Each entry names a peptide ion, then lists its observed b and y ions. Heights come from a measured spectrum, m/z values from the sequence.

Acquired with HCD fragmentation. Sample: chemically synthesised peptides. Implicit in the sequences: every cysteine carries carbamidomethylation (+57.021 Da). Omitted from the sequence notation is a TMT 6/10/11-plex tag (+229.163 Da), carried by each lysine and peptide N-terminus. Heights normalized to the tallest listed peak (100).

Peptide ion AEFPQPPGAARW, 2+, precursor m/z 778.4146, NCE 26
205.097; 2.0 y_1
301.207; 25.0 b_1
361.198; 2.0 y_2
430.250; 77.0 b_2
432.235; 3.0 y_3
560.294; 2.0 y_5
563.793; 2.0 y_10^2+
577.318; 89.0 b_3
657.347; 8.0 y_6
674.371; 9.0 b_4
676.370; 36.0 b_11^2+
754.399; 63.0 y_7
802.430; 100.0 b_5
882.458; 6.0 y_8
899.482; 3.0 b_6
979.511; 89.0 y_9
1053.557; 3.0 b_8
1124.594; 4.0 b_9
1126.579; 41.0 y_10
1195.631; 3.0 b_10
1255.622; 18.0 y_11

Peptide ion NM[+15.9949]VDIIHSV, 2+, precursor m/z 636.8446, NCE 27
205.118; 5.0 y_2
342.177; 75.0 y_3
455.261; 7.0 y_4
491.249; 1.0 b_2
534.789; 100.0 b_7^2+
568.345; 11.0 y_5
578.305; 63.0 b_8^2+
590.317; 3.0 b_3
705.344; 22.0 b_4
818.428; 26.0 b_5
931.512; 67.0 b_6
1068.571; 1.0 b_7

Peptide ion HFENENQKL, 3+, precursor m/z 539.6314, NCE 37
132.102; 7.0 y_1
322.174; 30.0 b_3^2+
367.229; 100.0 b_1
379.195; 49.0 b_4^2+
443.716; 16.0 b_5^2+
489.360; 56.0 y_2
500.738; 7.0 b_6^2+
514.298; 30.0 b_2
617.418; 21.0 y_3
643.340; 31.0 b_3
731.461; 14.0 y_4
757.383; 19.0 b_4
886.426; 11.0 b_5

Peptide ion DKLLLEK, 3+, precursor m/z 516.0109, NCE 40
345.197; 82.0 b_1
351.731; 69.0 b_2^2+
376.276; 91.0 y_1
408.273; 100.0 b_3^2+
464.815; 100.0 b_4^2+
505.318; 76.0 y_2
521.357; 41.0 b_5^2+
585.879; 33.0 b_6^2+
601.418; 59.0 y_6^2+
618.402; 87.0 y_3
702.455; 11.0 b_2
731.486; 46.0 y_4
815.539; 14.0 b_3
844.570; 22.0 y_5
928.623; 15.0 b_4
1041.707; 8.0 b_5
1170.750; 6.0 b_6

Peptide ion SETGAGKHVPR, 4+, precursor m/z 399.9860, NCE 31
175.119; 47.0 y_1
254.653; 21.0 y_4^2+
272.172; 69.0 y_2
308.198; 6.0 y_6^3+
317.202; 26.0 b_1
331.877; 14.0 y_7^3+
350.884; 21.0 y_8^3+
371.240; 32.0 y_3
384.566; 10.0 y_9^3+
409.568; 16.0 b_8^3+
446.245; 68.0 b_2
461.793; 87.0 y_6^2+
497.311; 39.0 y_7^2+
508.299; 28.0 y_4
525.822; 100.0 y_8^2+
545.319; 77.0 b_7^2+
547.292; 11.0 b_3
576.346; 20.0 y_9^2+
604.314; 52.0 b_4
613.848; 15.0 b_8^2+

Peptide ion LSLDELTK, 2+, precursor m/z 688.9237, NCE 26
343.254; 46.0 b_1
376.276; 23.0 y_1
430.286; 12.0 b_2
477.323; 19.0 y_2
543.370; 18.0 b_3
590.407; 24.0 y_3
658.397; 89.0 b_4
719.450; 100.0 y_4
787.440; 21.0 b_5
834.477; 20.0 y_5
900.524; 15.0 b_6
947.561; 11.0 y_6
1001.572; 12.0 b_7
1034.593; 46.0 y_7

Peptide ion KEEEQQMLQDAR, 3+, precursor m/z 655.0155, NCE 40
175.119; 49.0 y_1
181.095; 1.0 y_3^2+
245.124; 1.0 y_4^2+
246.156; 100.0 y_2
294.218; 3.0 b_1^2+
358.739; 9.0 b_2^2+
361.183; 4.0 y_3
423.260; 13.0 b_3^2+
487.782; 16.0 b_4^2+
489.242; 5.0 y_4
551.811; 25.0 b_5^2+
587.428; 2.0 b_1
615.840; 49.0 b_6^2+
681.360; 12.0 b_7^2+
716.471; 2.0 b_2
733.366; 8.0 y_6
845.513; 3.0 b_3
859.445; 3.0 b_10^2+
861.425; 4.0 y_7
894.964; 4.0 b_11^2+
974.556; 4.0 b_4
989.483; 5.0 y_8
1102.615; 4.0 b_5
1118.526; 4.0 y_9
1247.568; 2.0 y_10
1376.611; 2.0 y_11

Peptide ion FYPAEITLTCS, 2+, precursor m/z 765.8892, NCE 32
266.081; 33.0 y_2
367.128; 16.0 y_3
377.239; 8.0 b_1
540.302; 37.0 b_2
637.355; 17.0 b_3
708.392; 26.0 b_4
837.434; 100.0 b_5
950.518; 56.0 b_6
1051.566; 50.0 b_7
1164.650; 24.0 b_8
1265.698; 18.0 b_9

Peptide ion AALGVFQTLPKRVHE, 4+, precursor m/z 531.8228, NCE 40
148.060; 2.0 y_1
285.119; 5.0 y_2
301.207; 9.0 b_1
372.244; 25.0 b_2
384.188; 1.0 y_3
485.328; 20.0 b_3
497.803; 31.0 y_6^2+
542.350; 100.0 b_4
554.345; 12.0 y_7^2+
604.869; 42.0 y_8^2+
641.418; 43.0 b_5
668.899; 31.0 y_9^2+
742.433; 23.0 y_10^2+
788.487; 5.0 b_6
820.478; 1.0 y_12^2+
994.600; 4.0 y_6
1107.684; 1.0 y_7

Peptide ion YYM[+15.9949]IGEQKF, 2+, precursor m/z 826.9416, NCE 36
393.234; 100.0 b_1
523.344; 38.0 y_2
556.297; 72.0 b_2
651.403; 43.0 y_3
703.332; 22.0 b_3
744.402; 4.0 b_8^2+
780.445; 17.0 y_4
816.416; 8.0 b_4
837.467; 86.0 y_5
873.438; 3.0 b_5
950.551; 42.0 y_6
1002.480; 5.0 b_6
1097.586; 4.0 y_7
1130.539; 6.0 b_7
1260.650; 4.0 y_8

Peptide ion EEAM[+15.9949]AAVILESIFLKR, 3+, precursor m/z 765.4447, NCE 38
175.119; 80.8 y_1
323.234; 8.2 y_3^2+
359.213; 60.3 b_1
396.768; 11.0 y_4^2+
453.310; 13.7 y_5^2+
488.255; 68.5 b_2
496.826; 100.0 y_6^2+
532.377; 15.1 y_2
559.292; 49.3 b_3
561.348; 19.2 y_7^2+
617.890; 28.8 y_8^2+
645.461; 12.3 y_3
674.432; 34.3 y_9^2+
706.328; 26.0 b_4
723.966; 19.2 y_10^2+
759.484; 34.3 y_11^2+
777.365; 28.8 b_5
792.529; 45.2 y_4
795.003; 54.8 y_12^2+
848.402; 50.7 b_6
905.613; 17.8 y_5
947.471; 38.4 b_7
992.645; 47.9 y_6
1060.608; 15.1 b_15^2+
1121.688; 46.6 y_7
1234.772; 46.6 y_8
1347.856; 27.4 y_9
1446.925; 11.0 y_10
1588.999; 5.5 y_12

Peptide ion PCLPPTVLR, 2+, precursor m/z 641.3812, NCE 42
175.119; 84.0 y_1
288.203; 10.0 y_2
327.223; 3.0 b_1
387.271; 6.0 y_3
487.254; 71.0 b_2
488.319; 2.0 y_4
585.372; 7.0 y_5
600.338; 100.0 b_3
682.425; 54.0 y_6
697.390; 5.0 b_4
795.509; 9.0 y_7
895.491; 17.0 b_6
955.539; 7.0 y_8
994.559; 6.0 b_7

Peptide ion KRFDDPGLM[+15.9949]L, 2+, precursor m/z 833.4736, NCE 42
279.137; 3.0 y_2
546.296; 1.0 y_5
560.829; 100.0 b_5^2+
587.428; 3.0 b_1
637.867; 5.0 b_7^2+
694.409; 2.0 b_8^2+
1005.625; 2.0 b_4
1120.651; 4.0 b_5